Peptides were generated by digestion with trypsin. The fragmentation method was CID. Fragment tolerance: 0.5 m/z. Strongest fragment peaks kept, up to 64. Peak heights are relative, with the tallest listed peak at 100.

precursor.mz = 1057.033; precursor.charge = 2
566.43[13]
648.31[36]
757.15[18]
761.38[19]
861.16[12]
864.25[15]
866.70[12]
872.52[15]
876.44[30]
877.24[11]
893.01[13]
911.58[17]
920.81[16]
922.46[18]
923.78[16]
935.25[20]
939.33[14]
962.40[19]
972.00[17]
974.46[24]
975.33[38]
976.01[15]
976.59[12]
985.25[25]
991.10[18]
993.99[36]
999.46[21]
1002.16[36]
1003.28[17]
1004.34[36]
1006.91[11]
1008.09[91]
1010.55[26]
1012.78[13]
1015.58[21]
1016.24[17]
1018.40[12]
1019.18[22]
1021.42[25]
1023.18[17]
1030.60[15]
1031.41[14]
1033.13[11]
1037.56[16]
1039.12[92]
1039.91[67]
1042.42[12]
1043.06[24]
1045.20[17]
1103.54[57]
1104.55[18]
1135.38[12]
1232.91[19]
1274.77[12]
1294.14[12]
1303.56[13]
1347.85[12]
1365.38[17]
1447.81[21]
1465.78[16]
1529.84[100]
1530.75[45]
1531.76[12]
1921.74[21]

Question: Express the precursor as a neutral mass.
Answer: Neutral mass = 2 × (m/z − 1.00728) = 2112.051 Da.

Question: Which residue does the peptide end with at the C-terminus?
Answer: R, that is, arginine.

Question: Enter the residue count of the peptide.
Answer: 19 residues in total.

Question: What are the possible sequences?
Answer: VAVEGQPESIVQDIENMVR
Estimated confidence: 0.99

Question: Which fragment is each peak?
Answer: 648.31 [y5], 761.38 [y6], 876.44 [y7], 1004.34 [y8], 1103.54 [y9], 1303.56 [y11], 1529.84 [y13], 922.46 [y16 2+], 972.00 [y17 2+], 1010.55 [b10], 1465.78 [b14], 566.43 [b6-H2O], 1447.81 [b14-H2O], 877.24 [y7 iso1], 1104.55 [y9 iso1], 1530.75 [y13 iso1]

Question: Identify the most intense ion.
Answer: At m/z 1529.84: y13, corresponding to the last 13 residues (PESIVQDIENMVR), charge 1+.